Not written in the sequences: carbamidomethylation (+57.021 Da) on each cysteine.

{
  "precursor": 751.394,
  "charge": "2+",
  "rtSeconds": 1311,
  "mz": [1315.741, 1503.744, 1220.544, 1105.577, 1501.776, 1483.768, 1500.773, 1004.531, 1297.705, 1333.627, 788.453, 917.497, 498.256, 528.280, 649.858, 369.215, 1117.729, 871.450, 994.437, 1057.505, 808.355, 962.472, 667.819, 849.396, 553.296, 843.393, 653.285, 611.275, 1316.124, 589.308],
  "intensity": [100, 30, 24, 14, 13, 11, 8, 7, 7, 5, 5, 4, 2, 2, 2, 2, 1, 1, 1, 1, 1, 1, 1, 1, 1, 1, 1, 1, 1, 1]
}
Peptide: GEPLTSEETLQVAK
Estimated confidence: fairly high
Elemental formula: C64H108N16O25
Theoretical neutral mass: 1500.7672 Da
Explained intensity: 22%
Cleavages seen: 5 of 13
Stretches of unproven order: G1-L4, E8-L10, Q11-K14
Fragment ions: [(788.453, "y(7)"), (917.497, "y(8)"), (1004.531, "y(9)"), (1105.577, "y(10)"), (553.296, "y(10) 2+"), (498.256, "b(5)"), (1057.505, "b(10)"), (1297.705, "y(12)-H2O"), (1501.776, "precursor")]

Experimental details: The sample under study is from Phytophthora nicotianae. Recorded for this sample: material: zoospore flagella membrane fraction; time: zoospore stage; medium: V8 liquid medium, then 2% water agar for 7 days, zoospores released in water; extract: membrane-enriched (Mem-PER), SDS-PAGE gel band in-gel tryptic digest. Proteins were subjected to digestion with trypsin. Data acquired on timsTOF Pro.